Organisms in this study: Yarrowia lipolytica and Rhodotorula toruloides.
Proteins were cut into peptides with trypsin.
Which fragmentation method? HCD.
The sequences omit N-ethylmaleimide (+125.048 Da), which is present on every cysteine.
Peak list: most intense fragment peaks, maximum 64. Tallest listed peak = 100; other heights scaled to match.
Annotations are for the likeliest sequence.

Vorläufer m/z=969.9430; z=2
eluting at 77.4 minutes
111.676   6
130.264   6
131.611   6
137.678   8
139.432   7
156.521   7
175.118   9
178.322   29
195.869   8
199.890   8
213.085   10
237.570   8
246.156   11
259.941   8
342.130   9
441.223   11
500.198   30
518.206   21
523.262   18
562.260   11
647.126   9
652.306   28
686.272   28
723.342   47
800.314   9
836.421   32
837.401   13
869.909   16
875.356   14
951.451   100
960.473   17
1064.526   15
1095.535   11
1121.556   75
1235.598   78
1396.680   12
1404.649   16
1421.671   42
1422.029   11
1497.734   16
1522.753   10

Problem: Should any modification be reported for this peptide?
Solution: Yes, it is modified: acetylation on the N-terminus.

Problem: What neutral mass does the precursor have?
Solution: Subtract 1.00728 from the m/z and multiply the result by 2: 1937.871 Da.

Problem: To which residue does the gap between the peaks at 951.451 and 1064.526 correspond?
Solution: Observed difference: 113.075. Matching residue: leucine or isoleucine (L/I). Residue mass: 113.084.

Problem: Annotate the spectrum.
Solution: y1 at 175.118 | y2 at 246.156 | y4 at 523.262 | y5 at 652.306 | y6 at 723.342 | y7 at 836.421 | y8 at 951.451 | y9 at 1064.526 | y10 at 1121.556 | y11 at 1235.598 | y12 at 1421.671 | y13 at 1522.753 | b5 at 518.206 | b8 at 875.356 | y12-NH3 at 1404.649 | b2-H2O at 213.085 | b3-H2O at 342.130 | b5-H2O at 500.198 | b6-H2O at 686.272 | b7-H2O at 800.314

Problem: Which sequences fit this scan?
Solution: [+42.0106]-TSEGTWNGIDLAENYAR - 99%

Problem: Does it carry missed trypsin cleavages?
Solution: None present.

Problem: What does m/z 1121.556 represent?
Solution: m/z 1121.556 is due to y10, that is, the last 10 residues (GIDLAENYAR), charge 1+.